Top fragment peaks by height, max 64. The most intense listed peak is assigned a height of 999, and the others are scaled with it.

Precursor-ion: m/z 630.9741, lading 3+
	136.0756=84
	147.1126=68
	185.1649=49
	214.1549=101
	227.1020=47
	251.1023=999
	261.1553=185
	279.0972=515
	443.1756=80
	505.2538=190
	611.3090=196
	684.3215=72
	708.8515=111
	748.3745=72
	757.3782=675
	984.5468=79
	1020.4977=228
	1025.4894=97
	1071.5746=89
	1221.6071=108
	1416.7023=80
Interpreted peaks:
136.0756  imm(Y)
147.1126  y(1)
251.1023  a(2)
261.1553  y(2)
279.0972  b(2)
443.1756  PTED internal
505.2538  y(13)^3
708.8515  y(12)^2
748.3745  y(13)-H2O^2
757.3782  y(13)^2
984.5468  y(8)
1071.5746  y(9)
1416.7023  y(12)
Call: DYVPTEDSPRLEVENK
Match probability: 90%
Modifications: none
Theoretical neutral mass: 1889.9007 Da
Share of listed intensity explained: 78%
Bond coverage: 7 of 15
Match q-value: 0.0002
Species: Mus musculus
Residues whose order the peaks leave open: D1-Y2, T5-D7, P9-E14

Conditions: Sample: Mus musculus. The digesting enzyme was trypsin. MS/MS acquired on Q Exactive.